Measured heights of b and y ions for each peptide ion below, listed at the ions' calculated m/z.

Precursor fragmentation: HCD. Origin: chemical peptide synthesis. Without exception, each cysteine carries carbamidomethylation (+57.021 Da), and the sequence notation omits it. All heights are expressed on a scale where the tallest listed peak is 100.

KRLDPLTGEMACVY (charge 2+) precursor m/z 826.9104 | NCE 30
182.081 20 y1+
281.150 30 y2+
285.203 4 b2+
398.287 3 b3+
412.753 2 b7++
441.180 20 y3+
441.264 2 b8++
505.785 40 b9++
512.217 2 y4+
513.314 100 b4+
571.305 40 b10++
606.824 53 b11++
610.367 2 b5+
643.258 1 y5+
686.839 98 b12++
723.451 22 b6+
736.373 58 b13++
824.499 13 b7+
829.322 2 y7+
881.520 5 b8+
930.370 2 y8+
1010.563 28 b9+
1140.506 9 y10+
1141.603 16 b10+
1212.641 34 b11+
1372.671 4 b12+

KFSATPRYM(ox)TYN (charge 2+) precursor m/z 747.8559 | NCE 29
133.061 23 y1+
276.171 60 b2+
296.124 16 y2+
363.203 12 b3+
397.172 6 y3+
434.240 15 b4+
535.287 21 b5+
549.774 9 b9++
600.298 19 b10++
681.829 52 b11++
683.808 5 y11++
788.441 5 b7+
863.372 3 y6+
951.505 3 b8+
960.424 80 y7+
1061.472 30 y8+
1098.540 8 b9+
1132.509 26 y9+
1199.588 7 b10+
1219.541 100 y10+
1362.651 3 b11+
1366.610 36 y11+

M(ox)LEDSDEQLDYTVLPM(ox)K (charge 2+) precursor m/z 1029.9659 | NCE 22
147.113 1 y1+
261.127 13 b2+
294.148 2 y2+
390.169 12 b3+
391.201 100 y3+
504.285 39 y4+
505.196 8 b4+
592.228 4 b5+
603.353 6 y5+
704.401 11 y6+
707.255 6 b6+
836.298 5 b7+
867.464 7 y7+
899.906 3 y15++
964.356 6 b8+
982.491 12 y8+
1077.440 7 b9+
1095.575 10 y9+
1192.467 5 b10+
1223.634 7 y10+
1352.677 5 y11+
1355.531 5 b11+
1456.578 3 b12+
1467.704 4 y12+
1554.736 4 y13+
1555.647 10 b13+
1668.731 16 b14+
1669.763 23 y14+
1798.805 3 y15+

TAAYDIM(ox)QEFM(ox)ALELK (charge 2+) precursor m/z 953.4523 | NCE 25
147.113 12 y1+
173.092 22 b2+
244.129 50 b3+
260.197 37 y2+
389.239 48 y3+
407.193 17 b4+
502.324 20 y4+
522.219 34 b5+
573.361 25 y5+
635.304 24 b6+
636.304 13 y10++
692.846 15 y11++
720.396 17 y6+
750.360 6 y12++
782.339 13 b7+
831.891 52 y13++
902.928 3 y15++
910.398 9 b8+
996.507 38 y8+
1039.440 11 b9+
1124.566 56 y9+
1186.509 6 b10+
1271.601 100 y10+
1333.544 8 b11+
1384.685 37 y11+
1404.581 10 b12+
1499.712 65 y12+
1517.665 13 b13+
1646.708 9 b14+
1662.775 13 y13+
1733.812 4 y14+
1759.792 4 b15+

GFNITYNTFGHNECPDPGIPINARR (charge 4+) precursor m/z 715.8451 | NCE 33
175.119 4 y1+
205.097 12 b2+
319.140 16 b3+
363.722 14 y6++
402.563 1 y11+++
432.224 2 b4+
497.301 100 y9++
533.272 2 b5+
601.629 1 y16+++
603.341 4 y11++
650.651 2 y17+++
683.356 4 y12++
684.334 5 y18+++
722.348 3 y19+++
726.437 7 y6+
747.878 1 y13++
776.703 8 y20+++
804.899 4 y14++
873.429 3 y15++
901.939 6 y16++
975.474 5 y17++
993.595 11 y9+
1025.997 2 y18++
1083.019 5 y19++
1215.074 2 y21++

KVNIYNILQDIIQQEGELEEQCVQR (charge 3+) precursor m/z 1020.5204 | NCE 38
175.119 86 y1+
303.178 48 y2+
402.246 35 y3+
455.298 18 b4+
562.277 38 y4+
601.332 22 b10++
618.361 39 b5+
690.335 60 y5+
732.404 36 b6+
819.378 65 y6+
845.488 76 b7+
948.420 65 y7+
958.572 32 b8+
1061.504 58 y8+
1201.658 61 b10+
1247.568 100 y10+
1314.742 24 b11+
1376.611 35 y11+
1504.670 19 y12+

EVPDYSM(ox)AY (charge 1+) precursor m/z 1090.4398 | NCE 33
182.081 8 y1+
229.118 22 b2+
253.118 14 y2+
400.154 53 y3+
487.186 34 y4+
604.261 10 b5+
650.249 12 y5+
691.293 6 b6+
838.329 3 b7+
862.329 100 y7+
909.366 3 b8+

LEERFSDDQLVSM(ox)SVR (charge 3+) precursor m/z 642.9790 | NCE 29
175.119 22 y1+
243.134 20 b2+
298.147 4 y5++
347.681 10 y6++
361.219 8 y3+
496.720 11 b8++
508.255 16 y4+
560.749 24 b9++
595.287 100 y5+
617.291 7 b10++
694.355 74 y6+
807.439 26 y7+
842.902 11 y14++
877.405 12 b7+
992.432 28 b8+
1120.491 59 b9+
1233.575 19 b10+

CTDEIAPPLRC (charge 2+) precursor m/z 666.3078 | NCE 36
377.113 32 b3+
506.155 28 b4+
642.339 72 y5+
713.376 100 y6+
826.460 33 y7+
1070.530 29 y9+

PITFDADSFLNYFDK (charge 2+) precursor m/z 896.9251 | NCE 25
147.113 20 y1+
211.144 100 b2+
262.140 19 y2+
312.192 74 b3+
409.208 28 y3+
459.260 12 b4+
572.271 18 y4+
574.287 37 b5+
686.314 28 y5+
760.351 17 b7+
791.857 12 y13++
799.398 17 y6+
946.467 16 y7+
1033.499 27 y8+
1107.536 11 b10+
1148.526 28 y9+
1219.563 38 y10+
1221.579 11 b11+
1334.590 45 y11+
1481.658 35 y12+
1582.706 67 y13+

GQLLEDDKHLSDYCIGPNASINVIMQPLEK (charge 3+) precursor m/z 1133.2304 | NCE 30
186.087 60 b2+
276.155 13 y2+
299.171 38 b3+
412.255 8 b4+
486.292 100 y4+
614.351 11 y5+
676.328 14 b12++
745.391 25 y6+
757.860 9 b13++
837.875 10 b14++
858.475 25 y7+
957.544 13 y8+
1071.587 24 y9+
1149.590 9 b10+
1184.671 6 y10+
1271.703 16 y11+
1342.740 6 y12+
1351.649 10 b12+
1514.712 9 b13+
1553.836 13 y14+
1610.857 16 y15+
1674.743 4 b14+